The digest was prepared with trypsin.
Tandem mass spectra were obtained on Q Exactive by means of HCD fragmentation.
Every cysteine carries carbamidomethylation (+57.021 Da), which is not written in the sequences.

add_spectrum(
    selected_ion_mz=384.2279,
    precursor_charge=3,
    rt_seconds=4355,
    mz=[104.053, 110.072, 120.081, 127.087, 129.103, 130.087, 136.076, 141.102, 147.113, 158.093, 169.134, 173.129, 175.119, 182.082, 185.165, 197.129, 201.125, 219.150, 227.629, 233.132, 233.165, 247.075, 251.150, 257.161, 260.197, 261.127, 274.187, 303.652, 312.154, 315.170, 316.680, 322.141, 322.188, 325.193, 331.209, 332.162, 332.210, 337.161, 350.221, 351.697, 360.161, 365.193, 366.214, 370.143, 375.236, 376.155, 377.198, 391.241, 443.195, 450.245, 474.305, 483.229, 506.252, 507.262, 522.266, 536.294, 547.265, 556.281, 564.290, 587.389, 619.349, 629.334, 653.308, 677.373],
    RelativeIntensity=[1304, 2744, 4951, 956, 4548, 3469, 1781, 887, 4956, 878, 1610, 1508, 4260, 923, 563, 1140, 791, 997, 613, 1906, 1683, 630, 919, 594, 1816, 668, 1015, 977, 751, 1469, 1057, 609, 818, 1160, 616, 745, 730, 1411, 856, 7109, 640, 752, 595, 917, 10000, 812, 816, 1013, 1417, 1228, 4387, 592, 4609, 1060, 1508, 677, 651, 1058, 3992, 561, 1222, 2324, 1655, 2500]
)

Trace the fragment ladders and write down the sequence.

At charge 3+, a precursor m/z of 384.2279 gives a neutral mass of 1149.662 Da.

y-ion series, C-terminus onward, starting at 19.018 (water plus a proton):
y1 175.119: +156.101 = R
y2 274.187: +99.068 = V
y3 375.236: +101.049 = T
y4 474.305: +99.069 = V
y5 587.389: +113.084 = L/I
Spacing between the final y ion and MH+: 563.28 = a gap, left open

Start at 1.007 (a proton) and follow the b series from the N-terminus:
b? 337.161: +336.154 = a gap, left open
b? 450.245: +113.084 = L/I
b? 564.290: +114.045 = N
b? 677.373: +113.083 = L/I

Result: {336.154}LNLVTVR, incomplete where a mass is shown. Leu and Ile weigh the same, so both are written L.

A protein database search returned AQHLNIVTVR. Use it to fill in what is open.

AQH weighs 336.155, for the gap of 336.154.
Total: 1149.662 Da calculated, 1149.662 Da from the precursor.

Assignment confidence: very strong, 99%
Matched peaks:
  175.119 y_1
  274.187 y_2
  375.236 y_3
  474.305 y_4
  587.389 y_5
  337.161 b_3
  450.245 b_4
  564.290 b_5
  677.373 b_6
  158.093 y_1-NH3
  257.161 y_2-NH3
  547.265 b_5-NH3
  536.294 a_5
  365.193 HLN internal
  110.072 imm H